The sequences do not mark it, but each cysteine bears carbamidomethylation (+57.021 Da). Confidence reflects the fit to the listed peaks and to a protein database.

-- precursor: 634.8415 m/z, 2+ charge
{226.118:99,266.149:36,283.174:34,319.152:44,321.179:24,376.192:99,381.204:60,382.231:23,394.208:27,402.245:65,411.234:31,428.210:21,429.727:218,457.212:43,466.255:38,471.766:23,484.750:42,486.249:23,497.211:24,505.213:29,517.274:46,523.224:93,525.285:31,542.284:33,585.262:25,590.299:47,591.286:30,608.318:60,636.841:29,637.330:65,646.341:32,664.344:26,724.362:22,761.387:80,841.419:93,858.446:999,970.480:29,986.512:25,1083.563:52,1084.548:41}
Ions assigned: 226.118 internal PQ, 266.149 b3-NH3, 283.174 b3, 381.204 y6++, 394.208 b4-NH3, 402.245 y3, 411.234 b4, 429.727 y7++, 457.212 internal PPFD, 484.750 y8-H2O++, 517.274 y4, 542.284 y9++, 585.262 internal PPFDQ, 646.341 y5-H2O, 664.344 y5, 761.387 y6, 841.419 y7-NH3, 858.446 y7, 986.512 y8, 1083.563 y9
Putative IDs: {"GKPQPPFDQVR": "99%"}
Modified residues: none
Matched intensity: 72%
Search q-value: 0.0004
Stretches of unproven order: G1-K2, Q9-R11

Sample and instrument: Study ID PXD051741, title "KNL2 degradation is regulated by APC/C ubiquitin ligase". organism=Arabidopsis thaliana. The sample: extract: IgG bead affinity purification, in-gel tryptic digest. Enzyme: trypsin. Acquisition was done on maXis.